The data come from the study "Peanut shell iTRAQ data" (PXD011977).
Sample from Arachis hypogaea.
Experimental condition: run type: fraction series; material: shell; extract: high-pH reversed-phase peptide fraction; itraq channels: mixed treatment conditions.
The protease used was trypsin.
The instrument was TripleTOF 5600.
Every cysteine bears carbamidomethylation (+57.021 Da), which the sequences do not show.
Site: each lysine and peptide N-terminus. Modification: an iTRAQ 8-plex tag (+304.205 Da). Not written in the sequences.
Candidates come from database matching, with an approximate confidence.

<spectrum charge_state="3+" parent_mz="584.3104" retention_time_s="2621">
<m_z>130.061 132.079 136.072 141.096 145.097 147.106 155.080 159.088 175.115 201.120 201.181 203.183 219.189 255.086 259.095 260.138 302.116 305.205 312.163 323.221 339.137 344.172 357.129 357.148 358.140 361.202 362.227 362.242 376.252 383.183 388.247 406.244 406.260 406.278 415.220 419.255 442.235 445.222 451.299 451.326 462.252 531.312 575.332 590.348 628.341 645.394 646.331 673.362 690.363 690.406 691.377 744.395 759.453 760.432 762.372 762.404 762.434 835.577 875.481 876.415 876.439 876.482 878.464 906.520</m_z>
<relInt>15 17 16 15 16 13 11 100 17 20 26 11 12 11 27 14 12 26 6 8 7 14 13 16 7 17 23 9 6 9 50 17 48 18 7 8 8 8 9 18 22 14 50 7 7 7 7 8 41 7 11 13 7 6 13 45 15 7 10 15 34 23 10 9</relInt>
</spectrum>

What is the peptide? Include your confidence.
TPGSDIWDLTWR (firm)

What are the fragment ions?
- 361.202: y2
- 462.252: y3
- 575.332: y4
- 690.363: y5
- 876.439: y6
- 406.260: b1
- 762.404: b5
- 875.481: b6
- 344.172: y2-17
- 445.222: y3-17
- 744.395: b5-18